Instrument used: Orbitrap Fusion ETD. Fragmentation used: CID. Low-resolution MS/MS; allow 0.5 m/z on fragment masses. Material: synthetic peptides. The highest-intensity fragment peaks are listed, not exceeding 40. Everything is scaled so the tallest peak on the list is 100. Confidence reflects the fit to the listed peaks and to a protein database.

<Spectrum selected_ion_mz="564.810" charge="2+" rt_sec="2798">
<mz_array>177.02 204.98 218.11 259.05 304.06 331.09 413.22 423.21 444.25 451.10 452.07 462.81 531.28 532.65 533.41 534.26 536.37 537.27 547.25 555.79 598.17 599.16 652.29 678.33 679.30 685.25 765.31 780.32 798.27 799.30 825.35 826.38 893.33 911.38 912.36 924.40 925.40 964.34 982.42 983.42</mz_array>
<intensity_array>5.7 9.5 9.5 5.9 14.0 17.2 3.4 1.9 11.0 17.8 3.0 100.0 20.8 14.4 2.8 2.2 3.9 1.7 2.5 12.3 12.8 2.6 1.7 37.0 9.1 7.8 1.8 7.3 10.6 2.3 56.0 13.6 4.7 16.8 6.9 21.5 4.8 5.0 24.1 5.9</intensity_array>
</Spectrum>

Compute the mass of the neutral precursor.
M = (m/z − 1.00728) × 2 = 1127.605 Da.

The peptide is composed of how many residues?
10 amino acid residues.

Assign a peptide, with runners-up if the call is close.
GFVM[Oxidation]FSILAK, 0.99

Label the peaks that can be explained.
177.02 a2 | 204.98 b2 | 218.11 y2 | 304.06 b3 | 331.09 y3 | 413.22 y7^2 | 423.21 a4 | 444.25 y4 | 451.10 b4 | 452.07 b4 iso1 | 462.81 y8^2 | 531.28 y5 | 536.37 y9^2 | 555.79 p-H2O^2 | 598.17 b5 | 599.16 b5 iso1 | 678.33 y6 | 679.30 y6 iso1 | 685.25 b6 | 780.32 b7-H2O | 798.27 b7 | 799.30 b7 iso1 | 825.35 y7 | 826.38 y7 iso1 | 893.33 b8-H2O | 911.38 b8 | 912.36 b8 iso1 | 924.40 y8 | 925.40 y8 iso1 | 964.34 b9-H2O | 982.42 b9 | 983.42 b9 iso1

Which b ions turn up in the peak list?
b2, b3, b4, b5, b6, b7, b8 and b9.

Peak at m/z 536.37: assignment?
The ion observed at m/z 536.37 is y9^2. It represents the last 9 residues (FVMFSILAK), charge 2+.

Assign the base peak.
The peak at m/z 462.81 is assigned to y8^2, which represents the last 8 residues (VMFSILAK), charge 2+.